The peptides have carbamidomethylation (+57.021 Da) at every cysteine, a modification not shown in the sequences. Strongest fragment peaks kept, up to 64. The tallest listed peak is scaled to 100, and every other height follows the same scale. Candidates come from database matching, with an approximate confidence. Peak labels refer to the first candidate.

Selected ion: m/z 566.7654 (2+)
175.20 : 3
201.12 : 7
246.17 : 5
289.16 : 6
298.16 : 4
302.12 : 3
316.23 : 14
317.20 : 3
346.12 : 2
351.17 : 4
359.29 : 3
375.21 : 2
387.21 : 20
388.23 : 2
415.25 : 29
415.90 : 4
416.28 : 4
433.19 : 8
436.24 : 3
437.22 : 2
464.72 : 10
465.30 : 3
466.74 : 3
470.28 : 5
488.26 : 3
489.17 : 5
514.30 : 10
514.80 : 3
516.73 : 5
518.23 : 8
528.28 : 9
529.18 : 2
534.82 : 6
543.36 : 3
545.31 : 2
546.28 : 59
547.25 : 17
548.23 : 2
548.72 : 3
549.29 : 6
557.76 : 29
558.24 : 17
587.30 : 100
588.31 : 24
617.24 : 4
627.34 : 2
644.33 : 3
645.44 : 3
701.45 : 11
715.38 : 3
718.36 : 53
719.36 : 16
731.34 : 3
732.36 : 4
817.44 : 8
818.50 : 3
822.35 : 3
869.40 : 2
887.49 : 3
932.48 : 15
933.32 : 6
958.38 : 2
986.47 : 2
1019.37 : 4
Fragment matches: 175.20: y1 +R, 246.17: y2 +A, 375.21: y3 +E, 587.30: y5 +PD, 718.36: y6 +M, 817.44: y7 +V, 932.48: y8 +D, 466.74: y8++, 201.12: b2 +LS, 316.23: b3 +D, 415.25: b4 +V, 546.28: b5 +M, 887.49: b8 +PDE, 958.38: b9 +A, 298.16: b3-H2O, 528.28: b5-H2O, 869.40: b8-H2O, 387.21: a4, 557.76: parent-H2O++, 529.18: b5-H2O 13C, 547.25: b5 13C, 588.31: y5 13C, 719.36: y6 13C, 818.50: y7 13C, 933.32: y8 13C
Top candidate: LSDVMPDEAR
Confidence: high
Modifications: none | Chemical formula: C46H77N13O18S | Error: -6.0 ppm | Intensity explained: 71% | Bonds covered: 7 of 9 | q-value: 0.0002 | From protein: Uncharacterized protein (AB1Y20_010594, A0AB34IRV4) | Position in protein: 261-270 | Organism: Prymnesium parvum | Stretches of unproven order: L1-S2, P6-D7

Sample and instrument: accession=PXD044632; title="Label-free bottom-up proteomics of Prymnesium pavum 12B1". organism=Prymnesium parvum. Conditions of this sample: strain: 12B1; material: lyophilized cell pellet; extract: tryptic peptides (urea/SDS lysate). The proteins had been digested by trypsin. The instrument in this experiment was Orbitrap Fusion; ions were fragmented by CID. Fragment tolerance: 0.5 m/z.